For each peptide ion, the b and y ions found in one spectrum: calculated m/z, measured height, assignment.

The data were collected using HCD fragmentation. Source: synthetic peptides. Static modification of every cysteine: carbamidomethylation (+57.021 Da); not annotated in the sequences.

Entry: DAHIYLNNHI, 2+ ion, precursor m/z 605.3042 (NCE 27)
(269.16 19) = y2+
(324.13 100) = b3+
(383.20 5) = y3+
(437.21 40) = b4+
(497.25 13) = y4+
(512.27 85) = y8++
(539.76 24) = b9++
(547.79 17) = y9++
(600.28 13) = b5+
(610.33 22) = y5+
(713.36 7) = b6+
(773.39 82) = y6+
(827.40 12) = b7+
(886.48 47) = y7+
(941.45 24) = b8+

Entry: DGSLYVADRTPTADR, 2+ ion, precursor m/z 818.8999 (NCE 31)
(173.06 1) = b2+
(175.12 44) = y1+
(260.09 11) = b3+
(290.15 2) = y2+
(361.18 1) = y3+
(373.17 6) = b4+
(408.72 50) = y7++
(462.23 1) = y4+
(466.23 1) = y8++
(501.75 1) = y9++
(536.24 6) = b5+
(551.29 2) = y10++
(559.28 7) = y5+
(632.82 2) = y11++
(635.30 2) = b6+
(660.33 5) = y6+
(689.36 2) = y12++
(706.34 1) = b7+
(732.88 2) = y13++
(761.39 100) = y14++
(816.43 4) = y7+
(821.37 2) = b8+
(977.47 2) = b9+
(1002.50 1) = y9+
(1078.52 2) = b10+
(1101.56 1) = y10+
(1276.62 1) = b12+
(1347.65 2) = b13+
(1462.68 11) = b14+

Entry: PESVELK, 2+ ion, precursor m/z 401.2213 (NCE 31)
(147.11 67) = y1+
(227.10 61) = b2+
(260.20 100) = y2+
(314.13 33) = b3+
(389.24 23) = y3+
(413.20 19) = b4+
(488.31 10) = y4+
(542.25 33) = b5+
(575.34 97) = y5+
(655.33 3) = b6+
(704.38 97) = y6+

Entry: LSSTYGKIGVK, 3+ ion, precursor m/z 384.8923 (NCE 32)
(147.11 37) = y1+
(201.12 12) = b2+
(246.18 6) = y2+
(272.69 1) = y5++
(301.21 1) = y6++
(303.20 34) = y3+
(382.74 25) = y7++
(416.29 33) = y4+
(433.26 20) = y8++
(476.78 12) = y9++
(520.29 11) = y10++
(544.38 11) = y5+
(601.40 100) = y6+
(737.38 3) = b7+
(764.47 73) = y7+
(865.51 26) = y8+
(952.55 3) = y9+